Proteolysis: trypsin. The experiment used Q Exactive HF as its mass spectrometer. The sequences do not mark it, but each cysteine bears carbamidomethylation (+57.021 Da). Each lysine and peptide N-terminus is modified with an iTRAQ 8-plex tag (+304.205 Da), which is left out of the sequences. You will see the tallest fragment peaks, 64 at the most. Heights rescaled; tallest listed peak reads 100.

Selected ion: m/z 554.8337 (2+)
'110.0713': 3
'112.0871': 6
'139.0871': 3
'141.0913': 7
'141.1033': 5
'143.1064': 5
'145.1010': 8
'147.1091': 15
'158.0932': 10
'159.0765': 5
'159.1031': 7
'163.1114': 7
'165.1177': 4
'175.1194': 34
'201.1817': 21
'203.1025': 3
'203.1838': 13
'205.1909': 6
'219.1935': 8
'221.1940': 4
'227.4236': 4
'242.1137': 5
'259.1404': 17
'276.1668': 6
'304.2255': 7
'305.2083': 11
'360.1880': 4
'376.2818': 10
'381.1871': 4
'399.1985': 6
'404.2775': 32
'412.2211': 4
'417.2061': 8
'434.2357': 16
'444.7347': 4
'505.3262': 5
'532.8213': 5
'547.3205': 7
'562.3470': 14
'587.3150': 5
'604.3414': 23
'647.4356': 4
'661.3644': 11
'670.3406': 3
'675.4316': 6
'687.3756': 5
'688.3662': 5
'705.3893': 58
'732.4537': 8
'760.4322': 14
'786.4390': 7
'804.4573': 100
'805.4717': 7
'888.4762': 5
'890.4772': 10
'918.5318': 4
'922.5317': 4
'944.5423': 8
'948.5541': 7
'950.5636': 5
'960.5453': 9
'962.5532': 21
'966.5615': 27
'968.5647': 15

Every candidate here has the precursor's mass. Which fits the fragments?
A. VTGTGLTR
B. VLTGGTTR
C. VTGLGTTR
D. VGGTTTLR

Result: C, VTGLGTTR. The number of matched b and y ions is 8 for A, 7 for B, 11 for C and 3 for D.

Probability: 99%
Fragment annotation: 705.3893 y7; 175.1194 y1; 404.2775 b1; 604.3414 y6; 259.1404 y2-NH3; 434.2357 y4; 562.3470 b3; 158.0932 y1-NH3; 376.2818 a1; 732.4537 b5; 417.2061 y4-NH3; 547.3205 y5; 112.0871 immonium R-NH3; 675.4316 b4; 276.1668 y2; 688.3662 y7-NH3; 505.3262 b2; 687.3756 y7-H2O; 587.3150 y6-NH3; 360.1880 y3-NH3; 647.4356 a4